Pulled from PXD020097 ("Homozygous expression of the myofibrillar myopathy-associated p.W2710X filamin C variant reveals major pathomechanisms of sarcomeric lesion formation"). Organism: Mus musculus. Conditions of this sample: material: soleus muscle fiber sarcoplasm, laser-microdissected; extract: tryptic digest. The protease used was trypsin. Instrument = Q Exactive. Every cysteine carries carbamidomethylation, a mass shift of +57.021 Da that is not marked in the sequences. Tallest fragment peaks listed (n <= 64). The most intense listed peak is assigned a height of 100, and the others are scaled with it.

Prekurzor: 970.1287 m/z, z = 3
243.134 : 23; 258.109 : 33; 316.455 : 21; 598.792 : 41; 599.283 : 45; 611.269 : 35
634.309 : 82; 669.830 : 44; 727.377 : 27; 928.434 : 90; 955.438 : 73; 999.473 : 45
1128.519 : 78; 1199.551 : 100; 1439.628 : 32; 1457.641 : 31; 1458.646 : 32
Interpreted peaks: 599.28 (y5) | 928.43 (y8) | 999.47 (y9) | 1128.52 (y10) | 1199.55 (y11) | 1457.64 (y13) | 611.27 (b5) | 955.44 (b8) | 598.79 (b10^2) | 634.31 (b11^2) | 669.83 (b12^2) | 1439.63 (y13-H2O) | 243.13 (int. IE) | 258.11 (int. EQ) | 1458.65 (y13 13C)
Sequence: [Gln->pyro-Glu]-QIEQEKSELQAALEEAEASLEHEEGK
Confidence: very likely, 90%
PTMs: cyclisation to pyroglutamate on the N-terminus
Calculated mass: 2907.3622 Da
Bond coverage: 11 of 25
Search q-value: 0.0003
From protein: Myosin-1 (Myh1, Q5SX40)
Precursor neutral mass: 2907.364 Da
Residues whose order the peaks leave open: Q1-E5, K6-E8, L9-Q10, S19-E21, H22-K26